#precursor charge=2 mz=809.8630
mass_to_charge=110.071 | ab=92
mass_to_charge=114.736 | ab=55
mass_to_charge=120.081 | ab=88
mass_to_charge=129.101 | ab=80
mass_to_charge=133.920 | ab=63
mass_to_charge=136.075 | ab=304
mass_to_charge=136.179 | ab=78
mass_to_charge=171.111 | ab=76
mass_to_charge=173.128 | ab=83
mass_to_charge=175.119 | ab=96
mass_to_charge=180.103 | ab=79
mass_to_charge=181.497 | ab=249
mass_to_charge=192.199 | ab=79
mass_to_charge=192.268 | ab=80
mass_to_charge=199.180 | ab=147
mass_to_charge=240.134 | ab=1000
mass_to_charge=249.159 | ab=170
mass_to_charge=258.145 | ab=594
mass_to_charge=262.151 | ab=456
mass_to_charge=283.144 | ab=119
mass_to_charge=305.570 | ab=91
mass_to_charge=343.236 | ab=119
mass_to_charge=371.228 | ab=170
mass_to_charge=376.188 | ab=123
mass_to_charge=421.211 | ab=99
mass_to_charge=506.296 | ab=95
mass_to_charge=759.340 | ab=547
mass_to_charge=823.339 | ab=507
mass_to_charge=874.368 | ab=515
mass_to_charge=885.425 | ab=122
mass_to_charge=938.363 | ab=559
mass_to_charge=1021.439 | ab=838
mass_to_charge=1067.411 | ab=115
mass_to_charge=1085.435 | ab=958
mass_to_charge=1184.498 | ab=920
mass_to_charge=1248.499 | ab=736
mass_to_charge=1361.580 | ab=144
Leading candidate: GSLLYFDGQM(ox)NDSR
Probability: 0.99
Chemical formula: C68H103N19O25S
Theoretical neutral mass: 1617.7093 Da
Matched intensity: 80%
Bonds covered: 7 of 13
Protein's organism: Toxoplasma gondii
Measured neutral mass: 1617.711 Da
Order not shown by the fragments: G1-L3, G8-D12
Fragment annotation:
175.119	y1
262.151	y2
823.339	y7
938.363	y8
1085.435	y9
1248.499	y10
1361.580	y11
258.145	b3
371.228	b4
759.340	y7-64
874.368	y8-64
1021.439	y9-64
1184.498	y10-64
240.134	b3-18
343.236	a4
120.081	imm. F
136.075	imm. Y

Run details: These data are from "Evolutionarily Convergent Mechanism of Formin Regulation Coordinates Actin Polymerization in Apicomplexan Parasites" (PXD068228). This sample is of Toxoplasma gondii ME49 origin. Experimental condition: strain: ME49; extract: in-gel tryptic digest. Proteolytic enzyme: trypsin. Acquisition instrument: Orbitrap Eclipse.